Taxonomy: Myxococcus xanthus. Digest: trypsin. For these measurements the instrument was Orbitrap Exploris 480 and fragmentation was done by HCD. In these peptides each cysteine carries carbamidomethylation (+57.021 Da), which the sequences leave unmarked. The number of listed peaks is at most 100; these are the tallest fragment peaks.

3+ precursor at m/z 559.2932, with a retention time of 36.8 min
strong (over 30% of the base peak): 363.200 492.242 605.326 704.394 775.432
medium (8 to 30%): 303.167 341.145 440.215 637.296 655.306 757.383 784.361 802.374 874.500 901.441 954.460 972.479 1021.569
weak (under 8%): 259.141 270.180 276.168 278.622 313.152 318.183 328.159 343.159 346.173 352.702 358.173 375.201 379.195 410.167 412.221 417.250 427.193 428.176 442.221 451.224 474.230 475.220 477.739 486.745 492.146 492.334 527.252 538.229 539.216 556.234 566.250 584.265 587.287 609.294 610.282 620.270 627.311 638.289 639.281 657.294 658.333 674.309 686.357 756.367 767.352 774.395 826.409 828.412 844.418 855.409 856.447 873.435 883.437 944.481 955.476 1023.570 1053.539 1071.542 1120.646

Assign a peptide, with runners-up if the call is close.
AGSPDQVFVAVLESTR (confident, 99%)

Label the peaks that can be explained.
y2-17: 259.141
int(VAV): 270.180
y2: 276.168
y5^2: 303.167
b4: 313.152
int(FVA): 318.183
int(PDQ): 341.145
int(DQV): 343.159
y3-17: 346.173
y6^2: 352.702
y3: 363.200
int(QVF): 375.201
b5-18: 410.167
int(VFVA): 417.250
b5: 428.176
int(PDQV): 440.215
y4-18: 474.230
y4-17: 475.220
y4: 492.242
b6-18: 538.229
b6: 556.234
int(PDQVF): 587.287
y5: 605.326
a7: 627.311
b7-18: 637.296
b7: 655.306
y6: 704.394
y7: 775.432
b8-18: 784.361
b8: 802.374
y8: 874.500
b9-18: 883.437
b9: 901.441
a10: 944.481
b10-18: 954.460
b10: 972.479
y9: 1021.569
b11-18: 1053.539
b11: 1071.542
y10: 1120.646

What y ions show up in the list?
y2, y3, y4, y5, y6, y7, y8, y9 and y10.

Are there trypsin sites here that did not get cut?
None present.

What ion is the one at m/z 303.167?
You are looking at y5^2 at m/z 303.167, which corresponds to the last 5 residues (LESTR), charge 2+.